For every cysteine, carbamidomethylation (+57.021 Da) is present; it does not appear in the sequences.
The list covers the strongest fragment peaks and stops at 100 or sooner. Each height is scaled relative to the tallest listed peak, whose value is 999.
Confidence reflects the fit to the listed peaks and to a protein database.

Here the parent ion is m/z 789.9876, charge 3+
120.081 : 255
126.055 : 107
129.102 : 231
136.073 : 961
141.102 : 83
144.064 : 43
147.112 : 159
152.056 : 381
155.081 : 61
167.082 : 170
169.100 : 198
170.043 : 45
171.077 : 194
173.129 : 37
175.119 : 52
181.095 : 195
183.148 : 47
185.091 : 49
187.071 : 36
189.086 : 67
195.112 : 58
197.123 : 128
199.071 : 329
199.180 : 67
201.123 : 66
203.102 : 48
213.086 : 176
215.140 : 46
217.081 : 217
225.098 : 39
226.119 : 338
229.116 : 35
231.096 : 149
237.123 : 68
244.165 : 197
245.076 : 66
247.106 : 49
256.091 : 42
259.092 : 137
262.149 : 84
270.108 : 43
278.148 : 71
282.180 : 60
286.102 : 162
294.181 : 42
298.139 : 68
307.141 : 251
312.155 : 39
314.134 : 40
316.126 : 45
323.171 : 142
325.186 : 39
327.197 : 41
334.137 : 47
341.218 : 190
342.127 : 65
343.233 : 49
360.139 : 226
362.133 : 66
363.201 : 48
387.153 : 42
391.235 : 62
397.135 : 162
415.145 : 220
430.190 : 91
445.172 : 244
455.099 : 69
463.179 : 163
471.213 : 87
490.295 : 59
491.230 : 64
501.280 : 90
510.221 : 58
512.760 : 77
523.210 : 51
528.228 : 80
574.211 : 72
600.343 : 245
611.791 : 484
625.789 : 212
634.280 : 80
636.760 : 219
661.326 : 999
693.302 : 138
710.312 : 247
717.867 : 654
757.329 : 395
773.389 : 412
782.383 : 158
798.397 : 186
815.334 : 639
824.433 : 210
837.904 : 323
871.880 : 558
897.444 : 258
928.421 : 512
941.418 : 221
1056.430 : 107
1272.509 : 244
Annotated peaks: 147.112 [y1]; 307.141 [y2]; 523.210 [y4]; 941.418 [y7]; 471.213 [y7^2]; 1056.430 [y8]; 1272.509 [y10]; 636.760 [y10^2]; 693.302 [y11^2]; 815.334 [y13^2]; 871.880 [y14^2]; 928.421 [y15^2]; 217.081 [b2]; 129.102 [y1-18]; 199.071 [b2-18]; 286.102 [b3-98]; 415.145 [b4-98]; 528.228 [b5-98]; 189.086 [a2]; 757.329 [precursor-98^3]; 120.081 [F immonium]
Ranking:
  SES(ph)ELIDELSEDFDRSECK, probability 60%
  S(ph)ESELIDELSEDFDRSECK, probability 40%
Protein's organism: Homo sapiens

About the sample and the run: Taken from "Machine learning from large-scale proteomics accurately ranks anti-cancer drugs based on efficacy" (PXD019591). Organism: Homo sapiens. Conditions of this sample: material: cancer cell line. Digestion of the proteins employed trypsin. Acquired on Q Exactive Plus.